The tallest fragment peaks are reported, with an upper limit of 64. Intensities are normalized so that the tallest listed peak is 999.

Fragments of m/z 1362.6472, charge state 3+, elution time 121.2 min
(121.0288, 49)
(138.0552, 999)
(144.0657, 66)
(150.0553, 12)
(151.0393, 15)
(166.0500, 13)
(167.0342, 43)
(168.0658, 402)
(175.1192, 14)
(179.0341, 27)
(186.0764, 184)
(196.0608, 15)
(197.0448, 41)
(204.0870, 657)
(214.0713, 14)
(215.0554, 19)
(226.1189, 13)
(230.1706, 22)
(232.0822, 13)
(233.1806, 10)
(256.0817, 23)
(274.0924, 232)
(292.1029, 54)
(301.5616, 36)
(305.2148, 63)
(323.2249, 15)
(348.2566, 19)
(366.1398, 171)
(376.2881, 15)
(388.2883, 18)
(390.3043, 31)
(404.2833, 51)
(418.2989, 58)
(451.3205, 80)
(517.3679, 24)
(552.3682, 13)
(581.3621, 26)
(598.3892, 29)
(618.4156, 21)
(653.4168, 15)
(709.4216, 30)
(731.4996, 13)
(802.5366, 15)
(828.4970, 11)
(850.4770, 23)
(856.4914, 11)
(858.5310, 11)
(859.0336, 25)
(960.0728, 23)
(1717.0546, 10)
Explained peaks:
| m/z | ion |
|---|---|
| 451.3205 | y1 |
| 552.3682 | y2 |
| 653.4168 | y3 |
| 404.2833 | b1 |
| 517.3679 | b2 |
| 618.4156 | b3 |
| 731.4996 | b4 |
| 802.5366 | b5 |
| 376.2881 | a1 |
| 138.0552 | ox HexNAc fragment |
| 144.0657 | ox HexNAc fragment |
| 168.0658 | ox HexNAc-2H2O |
| 186.0764 | ox HexNAc-H2O |
| 204.0870 | ox HexNAc |
| 274.0924 | ox NeuAc-H2O |
| 292.1029 | ox NeuAc |
| 366.1398 | ox HexHexNAc |
| 858.5310 | Y0++ |
| 960.0728 | Y1++ |
| 305.2148 | tag ion |
Plausible peptides:
1) [+304.2071]-VLTLANFTTK[+304.2071] carrying about 2368 Da of N-glycan of unsettled composition, taking the precursor as the M+2 isotope peak: fairly confident
Neutral mass: 4084.920 Da

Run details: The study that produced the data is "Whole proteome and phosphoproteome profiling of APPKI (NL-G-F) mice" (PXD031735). The sample originates from Mus musculus. Brains lysed, digested, labeled with 16 TMT tags and pooled; basic pH RP fractionation, 95% phosphopeptide enrichment and 5% whole proteome; nano-LC 2.5 h (proteome) or 4 h (phospho) gradient on Q Exactive HF. Sample details: material: brain. Proteolysis was carried out with trypsin. Precursors were fragmented using HCD; instrument: Q Exactive HF.